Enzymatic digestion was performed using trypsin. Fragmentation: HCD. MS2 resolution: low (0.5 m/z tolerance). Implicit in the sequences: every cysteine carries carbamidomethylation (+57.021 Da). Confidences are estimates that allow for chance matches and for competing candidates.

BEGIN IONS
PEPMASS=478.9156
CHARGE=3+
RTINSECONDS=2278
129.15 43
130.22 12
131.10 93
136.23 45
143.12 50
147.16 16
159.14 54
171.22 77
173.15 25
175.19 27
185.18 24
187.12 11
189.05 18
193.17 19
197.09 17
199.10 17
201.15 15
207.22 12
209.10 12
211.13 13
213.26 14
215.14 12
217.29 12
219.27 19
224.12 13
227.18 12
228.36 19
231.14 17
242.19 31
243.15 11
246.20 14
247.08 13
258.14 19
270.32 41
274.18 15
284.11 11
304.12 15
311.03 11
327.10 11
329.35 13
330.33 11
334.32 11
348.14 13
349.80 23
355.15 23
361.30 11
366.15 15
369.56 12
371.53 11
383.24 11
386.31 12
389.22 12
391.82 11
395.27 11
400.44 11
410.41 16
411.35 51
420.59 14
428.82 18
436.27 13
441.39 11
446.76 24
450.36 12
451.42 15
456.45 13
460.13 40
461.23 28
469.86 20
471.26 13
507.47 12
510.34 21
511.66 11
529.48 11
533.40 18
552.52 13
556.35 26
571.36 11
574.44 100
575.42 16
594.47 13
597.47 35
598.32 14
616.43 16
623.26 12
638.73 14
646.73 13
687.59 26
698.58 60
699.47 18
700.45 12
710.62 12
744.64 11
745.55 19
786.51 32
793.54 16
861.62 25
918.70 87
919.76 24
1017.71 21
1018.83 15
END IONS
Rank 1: SASTAVGYTSVHVR
How sure: near certain
PTMs: none
Chemical formula: C61H99N19O21
Calculated mass: 1433.7263 Da
Precursor error: -0.9 ppm
Explained intensity: 36%
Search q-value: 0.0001
From protein: 2-oxoglutarate dehydrogenase E1 component (DR_0287, Q9RXM3)
Taxon: Deinococcus radiodurans
Observed mass: 1433.725 Da
Order taken from the database: S1-A2, T4-A5, H12-V13
Fragment assignments:
131.10 a2
136.23 imm. Y
159.14 b2
175.19 y1
246.20 b3
369.56 b8^2
411.35 y3
460.13 y8^2
510.34 y4
574.44 b7
575.42 b7 isotope
597.47 y5
598.32 y5 isotope
698.58 y6
699.47 y6 isotope
861.62 y7
918.70 y8
919.76 y8 isotope
1017.71 y9
1018.83 y9 isotope